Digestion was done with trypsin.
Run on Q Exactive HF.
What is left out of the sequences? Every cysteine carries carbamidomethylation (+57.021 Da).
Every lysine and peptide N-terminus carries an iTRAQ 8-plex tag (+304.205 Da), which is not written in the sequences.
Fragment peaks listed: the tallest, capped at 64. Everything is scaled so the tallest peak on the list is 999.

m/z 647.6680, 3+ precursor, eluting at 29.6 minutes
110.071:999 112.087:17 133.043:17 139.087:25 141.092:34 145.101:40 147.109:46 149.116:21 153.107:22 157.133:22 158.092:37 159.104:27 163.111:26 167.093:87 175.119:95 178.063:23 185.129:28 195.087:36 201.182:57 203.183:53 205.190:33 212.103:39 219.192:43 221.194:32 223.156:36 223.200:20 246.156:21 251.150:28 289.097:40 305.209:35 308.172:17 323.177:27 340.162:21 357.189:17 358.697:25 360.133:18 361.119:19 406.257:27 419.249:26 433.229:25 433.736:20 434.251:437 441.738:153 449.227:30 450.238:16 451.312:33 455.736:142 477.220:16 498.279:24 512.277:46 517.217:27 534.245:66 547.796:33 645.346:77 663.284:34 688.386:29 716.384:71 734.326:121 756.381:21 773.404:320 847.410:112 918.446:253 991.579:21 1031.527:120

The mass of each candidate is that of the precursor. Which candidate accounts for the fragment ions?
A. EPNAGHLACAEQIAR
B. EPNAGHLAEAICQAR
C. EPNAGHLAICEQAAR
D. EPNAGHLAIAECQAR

EPNAGHLAIAECQAR (D). Matches among the b and y ions: 12 for A, 13 for B, 13 for C and 15 for D.

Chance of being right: 99%
Fragment assignments: 110.07 = imm. H, 434.25 = b1, 773.40 = b5, 918.45 = y8, 455.74 = b6 2+, 734.33 = y6, 1031.53 = y9, 847.41 = y7, 175.12 = y1, 167.09 = GH-CO internal, 645.35 = b3, 716.38 = b4, 534.25 = y4, 512.28 = b7 2+, 289.10 = CQ internal, 212.10 = PN internal, 158.09 = y1-NH3, 195.09 = GH internal, 223.16 = HL-CO internal, 305.21 = cleaved tag, 663.28 = y5, 547.80 = b8 2+, 688.39 = a4, 185.13 = LA internal, 251.15 = HL internal, 517.22 = y4-NH3, 406.26 = a1, 157.13 = LA-CO internal, 340.16 = PNAG internal, 756.38 = b5-NH3, 246.16 = y2, 361.12 = AEC internal, 360.13 = CQA internal, 133.04 = imm. C(cam), 112.09 = imm. R-NH3, 308.17 = GHL internal, 357.19 = y3-NH3, 477.22 = PNAGH internal